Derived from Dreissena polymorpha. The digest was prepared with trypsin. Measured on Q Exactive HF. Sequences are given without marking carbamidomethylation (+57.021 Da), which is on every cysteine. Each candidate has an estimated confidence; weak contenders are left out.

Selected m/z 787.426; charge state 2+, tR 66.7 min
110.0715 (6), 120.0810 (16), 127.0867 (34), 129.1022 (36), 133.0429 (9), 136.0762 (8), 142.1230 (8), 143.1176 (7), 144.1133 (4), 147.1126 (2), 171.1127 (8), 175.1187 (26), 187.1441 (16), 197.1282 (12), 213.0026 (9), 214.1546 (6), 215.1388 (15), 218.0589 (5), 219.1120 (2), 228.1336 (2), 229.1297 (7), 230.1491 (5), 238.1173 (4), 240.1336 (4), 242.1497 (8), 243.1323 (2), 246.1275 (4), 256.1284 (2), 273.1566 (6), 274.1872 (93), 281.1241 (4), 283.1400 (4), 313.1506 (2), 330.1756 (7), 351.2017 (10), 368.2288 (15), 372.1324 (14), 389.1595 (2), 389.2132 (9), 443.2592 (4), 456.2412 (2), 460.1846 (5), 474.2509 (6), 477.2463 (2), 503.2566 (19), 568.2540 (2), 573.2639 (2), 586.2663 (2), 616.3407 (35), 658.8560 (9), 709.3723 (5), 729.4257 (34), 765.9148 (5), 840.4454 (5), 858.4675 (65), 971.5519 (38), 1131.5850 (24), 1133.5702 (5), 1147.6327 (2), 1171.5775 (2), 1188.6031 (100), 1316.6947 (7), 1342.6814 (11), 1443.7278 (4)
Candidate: ITK(carb)GCIEILNDVR - 80% or (carb)-ITKGCIEILNDVR - 10%
Same sequence; the site is what is uncertain.
Precursor neutral mass: 1572.837 Da
Peak assignments for the leading candidate:
  175.1187 y1
  274.1872 y2
  389.2132 y3
  503.2566 y4
  616.3407 y5
  729.4257 y6
  858.4675 y7
  971.5519 y8
  1131.5850 y9
  1188.6031 y10
  215.1388 b2
  443.2592 b4
  1171.5775 y10-NH3
  1342.6814 y11-NH3
  1443.7278 y12-NH3
  197.1282 b2-H2O
  368.2288 b3-H2O
  586.2663 b5-NH3
  187.1441 a2
  218.0589 int(GC)
  228.1336 int(LN)
  229.1297 int(K(carb)G)
  243.1323 int(IE)
  273.1566 int(TK(carb))
  330.1756 int(TK(carb)G)
  389.1595 int(K(carb)GC)
  456.2412 int(ILND)
  460.1846 int(GCIE)
  133.0429 immonium C(cam)